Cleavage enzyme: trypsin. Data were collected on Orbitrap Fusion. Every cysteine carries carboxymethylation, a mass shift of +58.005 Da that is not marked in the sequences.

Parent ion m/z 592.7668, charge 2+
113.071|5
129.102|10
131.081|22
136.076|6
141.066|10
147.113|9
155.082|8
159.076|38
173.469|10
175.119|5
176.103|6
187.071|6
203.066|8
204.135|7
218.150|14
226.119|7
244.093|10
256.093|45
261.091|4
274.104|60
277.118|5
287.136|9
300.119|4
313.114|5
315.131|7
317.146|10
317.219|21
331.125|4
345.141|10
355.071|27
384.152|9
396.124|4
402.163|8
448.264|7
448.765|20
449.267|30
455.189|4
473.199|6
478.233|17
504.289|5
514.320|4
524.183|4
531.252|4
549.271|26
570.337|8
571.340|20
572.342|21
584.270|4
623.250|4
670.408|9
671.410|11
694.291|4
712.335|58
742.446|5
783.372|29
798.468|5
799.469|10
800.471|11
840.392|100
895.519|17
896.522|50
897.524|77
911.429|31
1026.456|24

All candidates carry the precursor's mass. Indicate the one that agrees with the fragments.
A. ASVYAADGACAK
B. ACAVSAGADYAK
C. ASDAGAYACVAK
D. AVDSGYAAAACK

Choose C, ASDAGAYACVAK. b and y ions matched in the spectrum: 4 for A, 2 for B, 15 for C and 1 for D.

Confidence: very strong, 99%
Fragment matches: {"840.392": "y8", "274.104": "b3", "712.335": "y6", "256.093": "b3-H2O", "159.076": "b2", "911.429": "y9", "783.372": "y7", "549.271": "y5", "1026.456": "y10", "131.081": "a2", "317.219": "y3", "478.233": "y4", "218.150": "y2", "345.141": "b4", "129.102": "y1-H2O", "317.146": "a4", "141.066": "b2-H2O", "244.093": "DAG internal", "384.152": "b5-H2O", "147.113": "y1", "402.163": "b5", "203.066": "SD internal", "315.131": "DAGA internal", "187.071": "DA internal", "136.076": "immonium Y", "473.199": "b6", "455.189": "b6-H2O", "396.124": "YAC internal", "331.125": "SDAG internal", "261.091": "CV internal"}